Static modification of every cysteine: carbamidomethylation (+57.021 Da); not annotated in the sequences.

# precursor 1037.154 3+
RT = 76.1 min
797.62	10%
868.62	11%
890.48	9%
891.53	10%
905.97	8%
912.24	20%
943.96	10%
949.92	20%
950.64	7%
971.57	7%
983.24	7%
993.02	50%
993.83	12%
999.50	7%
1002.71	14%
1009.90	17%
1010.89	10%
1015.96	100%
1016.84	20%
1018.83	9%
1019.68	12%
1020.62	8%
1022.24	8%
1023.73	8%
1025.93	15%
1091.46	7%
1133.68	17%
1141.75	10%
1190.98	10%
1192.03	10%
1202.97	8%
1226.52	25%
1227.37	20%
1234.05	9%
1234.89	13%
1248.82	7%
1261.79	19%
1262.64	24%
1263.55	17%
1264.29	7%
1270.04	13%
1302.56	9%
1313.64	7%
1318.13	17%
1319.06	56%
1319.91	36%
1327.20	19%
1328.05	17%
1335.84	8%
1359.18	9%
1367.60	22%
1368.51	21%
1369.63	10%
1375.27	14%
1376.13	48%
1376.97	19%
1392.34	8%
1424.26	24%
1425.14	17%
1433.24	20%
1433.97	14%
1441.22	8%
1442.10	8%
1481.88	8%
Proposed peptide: M(+15.99)PDLNAADVEAAMRMVEGTAR(+0.98)SMGIVIED
Confidence: unlikely
Competing matches: M(+15.99)PDLN(+0.98)AADVEAAMRMVEGTARSMGIVIED - unlikely
Peak labels, taking the likeliest candidate:
m/z 1091.46: y10
m/z 1019.68: y19++
m/z 1133.68: y21++ +VE
m/z 1190.98: y22++ +D
m/z 1226.52: y23++ +A
m/z 1319.06: y25++ +NA
m/z 1376.13: y26++ +L
m/z 1433.24: y27++ +D
m/z 1481.88: y28++ +P
m/z 1009.90: b19++
m/z 1261.79: b24++
m/z 1318.13: b25++ +I
m/z 1367.60: b26++ +V
m/z 993.02: b28+++ +IE
m/z 950.64: b18-H2O++
m/z 1424.26: b27++ or y27-H2O++

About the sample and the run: Biological source: Bacillus subtilis subsp. subtilis str. 168. Sample details: strain: 168 trp+; material: cells (intracellular proteins); extract: Lys-C digest; method: LTQ Orbitrap Elite, CID. Spectra were acquired by CID fragmentation. Fragment tolerance: 0.5 m/z.